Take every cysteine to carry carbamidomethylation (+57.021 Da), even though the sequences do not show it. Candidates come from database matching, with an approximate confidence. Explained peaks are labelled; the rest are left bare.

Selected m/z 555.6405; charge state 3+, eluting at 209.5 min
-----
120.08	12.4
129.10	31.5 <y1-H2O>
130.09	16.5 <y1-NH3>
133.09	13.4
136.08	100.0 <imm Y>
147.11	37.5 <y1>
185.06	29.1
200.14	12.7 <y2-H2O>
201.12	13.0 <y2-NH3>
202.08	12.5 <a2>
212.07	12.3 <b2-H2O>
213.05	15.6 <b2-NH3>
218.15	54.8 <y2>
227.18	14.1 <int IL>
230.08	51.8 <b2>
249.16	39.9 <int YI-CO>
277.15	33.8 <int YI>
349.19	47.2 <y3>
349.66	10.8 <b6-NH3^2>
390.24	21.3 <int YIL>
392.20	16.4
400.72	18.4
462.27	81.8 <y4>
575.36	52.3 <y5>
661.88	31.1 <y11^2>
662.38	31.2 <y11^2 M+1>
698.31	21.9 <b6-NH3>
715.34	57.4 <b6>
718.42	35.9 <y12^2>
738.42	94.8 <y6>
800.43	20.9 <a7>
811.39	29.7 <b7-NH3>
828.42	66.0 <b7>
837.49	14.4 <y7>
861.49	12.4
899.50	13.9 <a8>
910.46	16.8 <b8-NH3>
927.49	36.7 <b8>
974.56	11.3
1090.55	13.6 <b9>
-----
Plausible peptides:
* DNLTRDLVYILMAK: 99%
Calculated mass: 1663.8967 Da; Error: +1.8 ppm; Bond coverage: 10 of 13; Order not shown by the fragments: D1-N2, T4-D6

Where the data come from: In terms of species, the sample is from Homo sapiens. Sample conditions: method: Q Exactive, LC-MS/MS. Proteolysis was carried out with trypsin. Fragmentation was carried out by HCD.